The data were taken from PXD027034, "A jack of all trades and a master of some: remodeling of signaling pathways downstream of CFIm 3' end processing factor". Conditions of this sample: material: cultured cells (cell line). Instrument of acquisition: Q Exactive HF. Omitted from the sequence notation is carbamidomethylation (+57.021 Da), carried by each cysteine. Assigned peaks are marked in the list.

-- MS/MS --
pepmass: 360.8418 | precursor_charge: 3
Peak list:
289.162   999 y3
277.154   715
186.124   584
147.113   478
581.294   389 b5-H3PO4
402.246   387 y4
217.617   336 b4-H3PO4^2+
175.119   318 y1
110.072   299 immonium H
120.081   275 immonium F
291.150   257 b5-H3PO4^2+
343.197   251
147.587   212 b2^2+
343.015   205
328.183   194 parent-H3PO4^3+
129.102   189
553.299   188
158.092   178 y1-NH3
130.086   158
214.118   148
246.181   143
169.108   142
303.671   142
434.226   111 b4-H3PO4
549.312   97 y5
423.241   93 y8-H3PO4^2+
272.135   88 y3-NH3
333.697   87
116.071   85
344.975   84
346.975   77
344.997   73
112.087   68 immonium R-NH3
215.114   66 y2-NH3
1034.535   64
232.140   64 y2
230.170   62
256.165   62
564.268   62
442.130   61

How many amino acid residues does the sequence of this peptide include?
Its length is 9 residues.

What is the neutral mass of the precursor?
From (m/z − 1.00728) × 3 we get 1079.504 Da.

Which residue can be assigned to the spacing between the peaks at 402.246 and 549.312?
That is a gap of 147.066, so it matches phenylalanine (F) (residue mass 147.068).

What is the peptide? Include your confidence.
{"HRAS(ph)FLGGR": "99%"}

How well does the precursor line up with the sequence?
Theoretical m/z = 360.8415, thus error = +0.9 ppm.

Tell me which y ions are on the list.
y1, y2, y3, y4 and y5.

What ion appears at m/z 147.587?
Assignment for m/z 147.587: b2^2+, i.e. the first 2 residues (HR), charge 2+.

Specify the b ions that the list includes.
b2.